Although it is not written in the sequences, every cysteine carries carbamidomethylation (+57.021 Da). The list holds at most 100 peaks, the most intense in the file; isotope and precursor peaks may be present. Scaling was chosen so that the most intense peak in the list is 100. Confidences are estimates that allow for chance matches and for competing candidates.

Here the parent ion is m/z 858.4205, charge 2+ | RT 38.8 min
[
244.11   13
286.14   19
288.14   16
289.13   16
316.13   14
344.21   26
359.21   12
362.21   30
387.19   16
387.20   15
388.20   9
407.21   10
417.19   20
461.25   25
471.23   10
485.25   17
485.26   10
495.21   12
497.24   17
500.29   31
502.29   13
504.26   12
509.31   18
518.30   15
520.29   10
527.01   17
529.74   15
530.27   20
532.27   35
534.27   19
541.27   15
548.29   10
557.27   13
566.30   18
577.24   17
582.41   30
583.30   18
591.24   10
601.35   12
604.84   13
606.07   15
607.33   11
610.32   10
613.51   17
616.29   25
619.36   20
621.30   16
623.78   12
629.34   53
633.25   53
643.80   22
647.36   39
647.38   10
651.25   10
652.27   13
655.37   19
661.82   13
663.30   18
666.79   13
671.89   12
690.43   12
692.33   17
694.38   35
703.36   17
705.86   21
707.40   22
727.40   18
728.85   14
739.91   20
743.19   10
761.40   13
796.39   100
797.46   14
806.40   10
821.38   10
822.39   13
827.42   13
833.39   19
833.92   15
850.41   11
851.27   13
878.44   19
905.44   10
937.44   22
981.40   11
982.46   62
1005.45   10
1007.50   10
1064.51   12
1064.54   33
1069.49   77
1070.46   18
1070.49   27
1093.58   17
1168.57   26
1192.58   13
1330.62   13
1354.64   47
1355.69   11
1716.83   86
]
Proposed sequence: LFTWVSGEPHTAVTGN
Reliability: 90%
Molecular formula: C78H114N20O24 | Precursor mass error: -2.9 ppm | Matched intensity: 28% | Bond coverage: 6 of 15 | From protein: Signal peptidase I (BruAb1_0677, Q57E82) | Location: 245-260 | Species: Brucella abortus | Measured neutral mass: 1714.826 Da
Peak identities:
362.21 b3
387.20 int(TWV)
461.25 y5
520.29 a4
530.27 b4-18
534.27 int(FTWV)
548.29 b4
629.34 b5-18
647.36 b5
796.39 y8
982.46 y10
1069.49 y11
1070.49 y11 13C
1168.57 y12
1354.64 y13

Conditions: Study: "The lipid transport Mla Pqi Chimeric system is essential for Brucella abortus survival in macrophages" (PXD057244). The sample derives from Brucella abortus. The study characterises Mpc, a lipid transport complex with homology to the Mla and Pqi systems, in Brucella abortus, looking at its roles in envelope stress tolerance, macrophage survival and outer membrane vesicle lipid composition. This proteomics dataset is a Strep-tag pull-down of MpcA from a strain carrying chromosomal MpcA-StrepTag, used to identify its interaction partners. The sample: material: cell lysate; extract: Strep-tag affinity pull-down of MpcA (MagStrep XT beads). For digestion, trypsin was used. Instrument for these spectra: timsTOF Pro.